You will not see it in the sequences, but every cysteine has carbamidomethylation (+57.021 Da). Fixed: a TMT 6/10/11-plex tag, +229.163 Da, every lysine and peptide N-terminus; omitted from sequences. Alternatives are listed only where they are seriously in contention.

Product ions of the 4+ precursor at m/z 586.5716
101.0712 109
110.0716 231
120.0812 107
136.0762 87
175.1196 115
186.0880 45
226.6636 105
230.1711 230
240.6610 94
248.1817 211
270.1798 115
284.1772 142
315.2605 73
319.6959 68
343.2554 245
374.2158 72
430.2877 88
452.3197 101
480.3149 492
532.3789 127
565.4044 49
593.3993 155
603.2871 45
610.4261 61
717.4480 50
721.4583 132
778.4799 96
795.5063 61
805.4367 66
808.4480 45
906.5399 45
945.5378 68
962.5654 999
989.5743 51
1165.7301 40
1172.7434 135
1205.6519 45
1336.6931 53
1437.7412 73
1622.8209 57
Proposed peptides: {"LHLQGQTMQDPFGEKR": 0.99}
PTMs: only the fixed ones; Molecular formula: C97[13C]8H169N27[15N]2O29S; Monoisotopic mass: 2342.2571 Da; Cleavages seen: 11 of 15; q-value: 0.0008; Source protein: Ubiquitin-conjugating enzyme E2 Z (UBE2Z, Q9H832); Protein positions: 290-305; Taxon: Homo sapiens; Stretches of unproven order: Q9-D10, P11-E14
Labelled peaks: 962.5654 is y6, 480.3149 is b2, 343.2554 is b1, 110.0716 is immonium H, 230.1711 is tag ion, 593.3993 is b3, 721.4583 is b4, 532.3789 is y2, 175.1196 is y1, 101.0712 is immonium Q, 120.0812 is immonium F, 452.3197 is a2, 778.4799 is b5, 240.6610 is b2²⁺, 1437.7412 is y10, 315.2605 is a1, 945.5378 is y6-NH3, 1622.8209 is y12, 1336.6931 is y9, 989.5743 is b7-H2O, 565.4044 is a3, 186.0880 is internal QG, 1205.6519 is y8, 906.5399 is b6

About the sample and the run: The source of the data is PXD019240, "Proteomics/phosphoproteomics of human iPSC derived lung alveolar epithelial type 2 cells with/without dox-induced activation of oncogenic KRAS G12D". This one is from Homo sapiens. Experimental condition: strain: iPSC line with NKX2-1 GFP and SFTPC tdTomato reporters; material: iPSC-derived alveolar epithelial type 2 cells; genotype: doxycycline-inducible KRAS G12D in AAVS1; extract: whole proteome; tmt mix: doxycycline vs vehicle. Protease: trypsin. MS used: Q Exactive HF-X. Fragment m/z values are singly charged equivalents where a charge could be assigned, and as recorded otherwise.